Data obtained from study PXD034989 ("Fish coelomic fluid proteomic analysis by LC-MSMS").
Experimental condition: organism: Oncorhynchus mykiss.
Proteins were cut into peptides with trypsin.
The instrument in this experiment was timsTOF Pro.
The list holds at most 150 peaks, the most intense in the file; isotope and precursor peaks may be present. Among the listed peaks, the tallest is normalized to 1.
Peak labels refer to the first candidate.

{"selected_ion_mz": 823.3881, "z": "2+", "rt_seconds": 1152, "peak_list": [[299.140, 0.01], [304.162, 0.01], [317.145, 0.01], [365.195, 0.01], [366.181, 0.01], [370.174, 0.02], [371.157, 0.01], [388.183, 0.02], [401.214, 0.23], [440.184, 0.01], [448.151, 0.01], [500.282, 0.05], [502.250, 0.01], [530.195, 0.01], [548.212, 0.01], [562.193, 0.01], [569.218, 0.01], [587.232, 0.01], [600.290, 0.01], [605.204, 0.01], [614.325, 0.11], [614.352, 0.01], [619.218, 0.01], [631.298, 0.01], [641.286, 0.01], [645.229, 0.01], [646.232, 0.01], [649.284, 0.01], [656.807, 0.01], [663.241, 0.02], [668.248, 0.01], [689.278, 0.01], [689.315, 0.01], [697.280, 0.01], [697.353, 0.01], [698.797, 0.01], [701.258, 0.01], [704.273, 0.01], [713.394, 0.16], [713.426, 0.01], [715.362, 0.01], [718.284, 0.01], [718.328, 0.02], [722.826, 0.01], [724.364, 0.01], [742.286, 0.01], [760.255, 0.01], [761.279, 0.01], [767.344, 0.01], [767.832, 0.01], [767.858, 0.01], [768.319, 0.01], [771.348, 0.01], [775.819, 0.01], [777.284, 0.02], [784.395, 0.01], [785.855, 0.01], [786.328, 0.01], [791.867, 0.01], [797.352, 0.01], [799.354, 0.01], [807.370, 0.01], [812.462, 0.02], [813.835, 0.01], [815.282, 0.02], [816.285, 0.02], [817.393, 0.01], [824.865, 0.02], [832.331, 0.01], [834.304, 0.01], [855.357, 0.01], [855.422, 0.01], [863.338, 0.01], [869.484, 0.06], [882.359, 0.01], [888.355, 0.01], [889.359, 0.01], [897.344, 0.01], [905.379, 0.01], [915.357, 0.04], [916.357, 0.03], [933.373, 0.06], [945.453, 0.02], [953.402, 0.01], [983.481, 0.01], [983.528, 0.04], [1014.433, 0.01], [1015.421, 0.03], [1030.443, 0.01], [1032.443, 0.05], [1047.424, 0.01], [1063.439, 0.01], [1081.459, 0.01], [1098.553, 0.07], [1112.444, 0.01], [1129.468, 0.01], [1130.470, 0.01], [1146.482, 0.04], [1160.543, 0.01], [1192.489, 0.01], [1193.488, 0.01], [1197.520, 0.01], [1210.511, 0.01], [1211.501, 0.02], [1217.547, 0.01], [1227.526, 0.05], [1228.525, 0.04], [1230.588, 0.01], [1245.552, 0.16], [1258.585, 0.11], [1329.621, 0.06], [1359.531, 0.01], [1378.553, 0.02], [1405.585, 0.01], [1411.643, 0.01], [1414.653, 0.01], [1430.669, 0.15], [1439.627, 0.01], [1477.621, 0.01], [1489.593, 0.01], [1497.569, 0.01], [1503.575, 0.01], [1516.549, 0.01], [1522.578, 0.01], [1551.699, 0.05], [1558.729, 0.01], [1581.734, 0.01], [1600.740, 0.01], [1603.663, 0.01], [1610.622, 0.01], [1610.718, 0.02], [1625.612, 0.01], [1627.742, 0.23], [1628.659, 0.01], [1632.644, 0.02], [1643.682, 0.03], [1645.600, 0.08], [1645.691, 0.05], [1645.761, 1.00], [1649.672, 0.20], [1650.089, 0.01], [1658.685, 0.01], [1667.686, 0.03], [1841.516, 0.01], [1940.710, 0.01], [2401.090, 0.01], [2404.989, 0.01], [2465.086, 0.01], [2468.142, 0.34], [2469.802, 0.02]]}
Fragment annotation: y2 = 304.162; y3 = 401.214; y4 = 500.282; y5 = 614.325; y6 = 713.394; y7 = 812.462; y8 = 869.484; y9 = 983.528; y10 = 1098.553; y11 = 1258.585; y12 = 1329.621; y13 = 1430.669; y14 = 1558.729; b3 = 317.145; b4 = 388.183; b5 = 548.212; b6 = 663.241; b7 = 777.284; b8 = 834.304; b9 = 933.373; b10 = 1032.443; b11 = 1146.482; b12 = 1245.552; y12-NH3²⁺ = 656.807; y14-NH3²⁺ = 771.348; b4-H2O = 370.174; b4-NH3 = 371.157; b6-H2O = 645.229; b7-NH3 = 760.255; b9-H2O = 915.357; b10-H2O = 1014.433; b10-NH3 = 1015.421; b11-NH3 = 1129.468; a9 = 905.379; prec = 1645.761; internal-TAC(+57.02)D = 448.151; b6-H2O+i = 646.232; b9-H2O+i = 916.357; b11-NH3+i = 1130.470
Peptide matches:
* SQTAC(+57.02)DNGVVNVPER: 99%
Modified residues: carbamidomethylation on C5
Elemental formula: C65H108N22O26S
Bond coverage: 13 of 14
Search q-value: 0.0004
Measured neutral mass: 1644.762 Da
Residues whose order the peaks leave open: E14-R15